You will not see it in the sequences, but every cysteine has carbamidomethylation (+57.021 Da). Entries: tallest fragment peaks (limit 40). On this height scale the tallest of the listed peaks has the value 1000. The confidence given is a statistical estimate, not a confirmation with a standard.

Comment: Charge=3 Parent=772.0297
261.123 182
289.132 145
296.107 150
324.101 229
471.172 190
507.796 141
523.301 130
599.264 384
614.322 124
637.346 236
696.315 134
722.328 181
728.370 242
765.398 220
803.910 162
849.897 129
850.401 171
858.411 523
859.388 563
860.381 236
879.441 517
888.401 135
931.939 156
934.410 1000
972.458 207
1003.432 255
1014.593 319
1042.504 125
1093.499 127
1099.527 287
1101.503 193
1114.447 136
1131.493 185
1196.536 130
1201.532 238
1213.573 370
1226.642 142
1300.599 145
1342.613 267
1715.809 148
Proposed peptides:
1. KCYFPYLENGYNQNYGRK, probability 99%
Modified residues: only the fixed ones | Formula: C105H148N28O30S | Matched intensity: 62% | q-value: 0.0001 | Order not shown by the fragments: Y15-K18
Fragment ions:
261.123 182 internal PY
289.132 145 b2
296.107 150 internal CY-CO
324.101 229 internal CY
471.172 190 internal CYF
507.796 141 ?
523.301 130 y4
599.264 384 b4
614.322 124 ?
637.346 236 y5
696.315 134 b5
722.328 181 ?
728.370 242 ?
765.398 220 y6
803.910 162 ?
849.897 129 y14-NH3 2+
850.401 171 y14-NH3 2+ 13C
858.411 523 y14 2+
859.388 563 b6
860.381 236 ?
879.441 517 y7
888.401 135 ?
931.939 156 y15 2+
934.410 1000 ?
972.458 207 b7
1003.432 255 ?
1014.593 319 ?
1042.504 125 y8
1093.499 127 y17 2+
1099.527 287 y9
1101.503 193 b8
1114.447 136 ?
1131.493 185 ?
1196.536 130 y10-NH3
1201.532 238 ?
1213.573 370 y10
1226.642 142 ?
1300.599 145 ?
1342.613 267 y11
1715.809 148 y14

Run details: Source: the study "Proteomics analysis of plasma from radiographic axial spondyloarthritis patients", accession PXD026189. Source organism: Homo sapiens. Protease used: trypsin. The peptides were measured on Q Exactive HF.